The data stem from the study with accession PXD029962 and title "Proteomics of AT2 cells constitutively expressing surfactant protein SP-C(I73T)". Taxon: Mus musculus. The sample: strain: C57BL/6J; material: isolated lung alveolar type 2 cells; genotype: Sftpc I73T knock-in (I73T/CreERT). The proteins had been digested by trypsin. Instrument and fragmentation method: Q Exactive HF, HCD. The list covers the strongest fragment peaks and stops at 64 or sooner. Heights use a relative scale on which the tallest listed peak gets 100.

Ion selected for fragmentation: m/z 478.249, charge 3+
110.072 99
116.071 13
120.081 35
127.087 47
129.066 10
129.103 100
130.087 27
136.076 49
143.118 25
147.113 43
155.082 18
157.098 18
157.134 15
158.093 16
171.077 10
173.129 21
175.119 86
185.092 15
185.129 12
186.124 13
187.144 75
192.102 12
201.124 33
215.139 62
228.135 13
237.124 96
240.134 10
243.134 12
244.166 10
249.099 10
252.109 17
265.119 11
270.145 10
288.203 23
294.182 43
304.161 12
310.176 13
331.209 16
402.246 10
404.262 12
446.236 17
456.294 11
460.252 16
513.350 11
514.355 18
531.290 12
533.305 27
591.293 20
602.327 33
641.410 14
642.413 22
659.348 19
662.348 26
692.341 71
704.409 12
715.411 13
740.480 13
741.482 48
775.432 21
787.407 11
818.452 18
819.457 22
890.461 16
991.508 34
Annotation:
175.12: y1 +R
404.26: y3 +TK
533.31: y4 +E
662.35: y5 +E
775.43: y6 +L
890.46: y7 +D
991.51: y8 +T
155.08: b2 +GP
158.09: y1-NH3
127.09: a2
Possible sequences:
1. GPSTVTDLEETKR: firm, 99%
Formula: C59H101N17O24
Theoretical neutral mass: 1431.7205 Da
Intensity explained: 18%
Bond coverage: 8 of 12
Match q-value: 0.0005
Protein: AP-2 complex subunit alpha-2 (Ap2a2, P17427)
Location: 620-632
Measured neutral mass: 1431.725 Da
Stretches of unproven order: G1-P2, S3-V5, T11-K12